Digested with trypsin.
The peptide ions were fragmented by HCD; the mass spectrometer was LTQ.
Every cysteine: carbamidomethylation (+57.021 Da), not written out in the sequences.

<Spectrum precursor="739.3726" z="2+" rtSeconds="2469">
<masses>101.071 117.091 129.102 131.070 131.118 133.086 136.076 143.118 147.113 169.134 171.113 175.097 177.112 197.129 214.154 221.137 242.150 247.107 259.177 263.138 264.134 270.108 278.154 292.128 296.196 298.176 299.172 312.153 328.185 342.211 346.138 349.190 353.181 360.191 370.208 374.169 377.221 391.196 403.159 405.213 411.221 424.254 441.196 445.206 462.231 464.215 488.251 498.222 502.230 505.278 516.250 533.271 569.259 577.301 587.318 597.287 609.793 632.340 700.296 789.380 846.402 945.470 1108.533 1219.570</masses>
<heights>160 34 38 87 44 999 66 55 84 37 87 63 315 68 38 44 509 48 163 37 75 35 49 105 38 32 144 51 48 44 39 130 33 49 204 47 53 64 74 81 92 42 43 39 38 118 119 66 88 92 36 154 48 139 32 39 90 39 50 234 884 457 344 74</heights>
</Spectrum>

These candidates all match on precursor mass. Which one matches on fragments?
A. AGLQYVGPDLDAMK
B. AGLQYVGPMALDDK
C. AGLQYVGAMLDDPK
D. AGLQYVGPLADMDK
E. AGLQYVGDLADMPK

Candidate A: AGLQYVGPDLDAMK. The number of matched b and y ions is 13 for A, 9 for B, 9 for C, 9 for D and 9 for E.

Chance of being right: 0.99
Assigned peaks:
101.071	a(2)+
129.102	y(1)-H2O+
136.076	immonium Y
143.118	int. GL-CO
147.113	y(1)+
171.113	int. GL
214.154	a(3)+
242.150	b(3)+
263.138	int. YV
264.134	int. QY-CO
270.108	int. GPD
278.154	y(2)+
292.128	int. QY
299.172	int. GLQ
342.211	a(4)+
349.190	y(3)+
353.181	b(4)-NH3+
370.208	b(4)+
391.196	int. QYV
405.213	int. LQY
441.196	int. PDLD
462.231	int. GLQY
464.215	y(4)+
505.278	a(5)+
516.250	b(5)-NH3+
533.271	b(5)+
577.301	y(5)+
609.793	y(11)-H2O++
632.340	b(6)+
789.380	y(7)+
846.402	y(8)+
945.470	y(9)+
1108.533	y(10)+
1219.570	y(11)-NH3+